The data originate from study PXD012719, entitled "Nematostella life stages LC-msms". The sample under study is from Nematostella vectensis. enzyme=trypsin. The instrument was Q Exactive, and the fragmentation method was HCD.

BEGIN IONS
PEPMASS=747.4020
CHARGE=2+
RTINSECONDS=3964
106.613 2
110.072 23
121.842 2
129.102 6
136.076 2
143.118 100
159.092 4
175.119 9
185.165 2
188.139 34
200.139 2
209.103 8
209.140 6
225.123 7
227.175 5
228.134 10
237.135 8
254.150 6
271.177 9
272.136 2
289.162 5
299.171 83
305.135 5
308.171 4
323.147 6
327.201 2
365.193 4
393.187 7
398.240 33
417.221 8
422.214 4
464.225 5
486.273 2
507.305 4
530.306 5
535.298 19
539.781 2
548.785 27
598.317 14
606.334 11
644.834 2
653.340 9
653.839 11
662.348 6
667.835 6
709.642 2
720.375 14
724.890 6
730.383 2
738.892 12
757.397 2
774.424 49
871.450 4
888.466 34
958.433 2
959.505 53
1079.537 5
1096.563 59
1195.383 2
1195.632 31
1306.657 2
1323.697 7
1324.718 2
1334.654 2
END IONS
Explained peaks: {"143.118": "a1", "299.171": "b2", "1096.563": "y9", "959.505": "y8", "774.424": "y6", "888.466": "y7", "398.240": "b3", "1195.632": "y10", "548.785": "y9^2", "110.072": "H immonium", "535.298": "b4", "598.317": "y10^2", "720.375": "b6", "738.892": "prec-17^2", "606.334": "b5", "653.839": "y11-17^2", "228.134": "int. QV", "175.119": "y1", "271.177": "a2", "237.135": "int. VH", "417.221": "y3", "209.103": "int. HA", "1323.697": "y11", "662.348": "y11^2", "323.147": "int. HAN", "209.140": "int. VH-28", "289.162": "y2", "1079.537": "y9-17", "530.306": "y4", "308.171": "int. VHA", "507.305": "a4", "422.214": "int. VHAN", "871.450": "y7-17", "365.193": "int. QVH", "272.136": "y2-17", "486.273": "int. PFLQ", "757.397": "y6-17", "200.139": "int. QV-28", "1306.657": "y11-17"}
Proposed sequence: [Carbamidomethyl]-IQVHANPFLQNR (90%)
Matched intensity: 85%
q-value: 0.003
Residues the ladder does not order: P7-F8